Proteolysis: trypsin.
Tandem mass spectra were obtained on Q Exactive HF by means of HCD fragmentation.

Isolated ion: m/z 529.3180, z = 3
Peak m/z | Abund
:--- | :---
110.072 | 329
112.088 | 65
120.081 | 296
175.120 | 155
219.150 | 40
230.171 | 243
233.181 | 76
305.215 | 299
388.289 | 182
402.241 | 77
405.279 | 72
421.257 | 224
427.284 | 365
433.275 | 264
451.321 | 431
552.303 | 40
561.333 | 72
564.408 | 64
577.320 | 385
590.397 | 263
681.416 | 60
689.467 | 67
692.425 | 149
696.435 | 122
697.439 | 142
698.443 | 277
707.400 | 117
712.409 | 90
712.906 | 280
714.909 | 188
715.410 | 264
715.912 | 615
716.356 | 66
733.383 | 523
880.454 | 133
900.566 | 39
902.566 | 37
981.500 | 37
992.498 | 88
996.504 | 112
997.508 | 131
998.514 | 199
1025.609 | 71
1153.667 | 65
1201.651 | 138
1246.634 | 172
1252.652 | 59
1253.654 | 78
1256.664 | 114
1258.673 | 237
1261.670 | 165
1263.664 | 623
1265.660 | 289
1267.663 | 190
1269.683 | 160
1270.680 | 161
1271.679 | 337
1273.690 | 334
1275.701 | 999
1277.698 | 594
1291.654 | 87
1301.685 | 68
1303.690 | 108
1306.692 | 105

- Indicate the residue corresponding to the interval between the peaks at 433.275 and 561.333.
  The interval measures 128.058 and matches glutamine (Q), residue mass 128.059.

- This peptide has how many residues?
  8 amino acid residues.

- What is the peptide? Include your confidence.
  (+304.21)-QQGDFVRK(+304.21)
Match confidence: secure, 99%
Next best: nothing close

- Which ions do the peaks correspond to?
  - immonium R-NH3, 112.088
- immonium F, 120.081
- intact tag, 305.215
- a(1), 405.279
- y(4)++, 427.284
- b(1), 433.275
- y(1), 451.321
- b(2), 561.333
- y(2)-NH3, 590.397
- y(3)-NH3, 689.467
- b(4)-NH3, 716.356
- b(4), 733.383
- b(5), 880.454
- y(6), 1025.609
- y(7), 1153.667

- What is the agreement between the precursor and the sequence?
  The computed m/z is 529.3150; the error is therefore +5.6 ppm.

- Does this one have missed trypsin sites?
  Number missed: 1, directly after R7.

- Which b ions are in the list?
  b1, b2, b4 and b5.